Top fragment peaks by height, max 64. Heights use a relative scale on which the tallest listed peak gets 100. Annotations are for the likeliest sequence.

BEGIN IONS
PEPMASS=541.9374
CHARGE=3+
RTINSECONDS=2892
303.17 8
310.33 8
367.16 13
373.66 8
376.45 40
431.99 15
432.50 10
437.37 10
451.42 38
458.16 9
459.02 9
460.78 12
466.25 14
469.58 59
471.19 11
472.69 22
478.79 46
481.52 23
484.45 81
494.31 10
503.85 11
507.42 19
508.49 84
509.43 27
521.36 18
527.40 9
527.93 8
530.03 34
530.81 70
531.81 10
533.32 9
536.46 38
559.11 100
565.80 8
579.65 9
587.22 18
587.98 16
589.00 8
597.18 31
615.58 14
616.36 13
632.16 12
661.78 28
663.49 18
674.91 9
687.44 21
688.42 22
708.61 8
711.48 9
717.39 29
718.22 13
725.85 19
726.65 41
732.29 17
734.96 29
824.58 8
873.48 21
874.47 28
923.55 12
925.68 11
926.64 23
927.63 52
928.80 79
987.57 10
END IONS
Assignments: y1 451.42, y2 508.49, y4(2+) 376.45, y6(2+) 469.58, y8(2+) 597.18, y9(2+) 661.78, y10(3+) 484.45, b2 303.17, b5 687.44, b7 873.48, b7(2+) 437.37, b8 987.57, b8(2+) 494.31, b9(2+) 559.11, y2+i 509.43
ID: [Acetyl]-MEEVRGENEGK[TMTpro]
Assignment confidence: high
Competing matches: n/a
Chemical formula: C60[13C]7H111N17[15N]2O25S; Calculated monoisotopic mass: 1622.7895 Da; Precursor mass error: +0.6 ppm; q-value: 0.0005; Precursor neutral mass: 1622.790 Da

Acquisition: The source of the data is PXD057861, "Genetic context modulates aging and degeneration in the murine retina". The sample is from Mus musculus. Recorded for this sample: material: retina; mixed conditions: nine mouse strains at 4, 12 and 18 months, both sexes, plus pooled carrier channel. Protease for the digest: trypsin. Instrument = Orbitrap Eclipse; fragmentation = CID. Expect fragment mass errors of up to 0.5 m/z.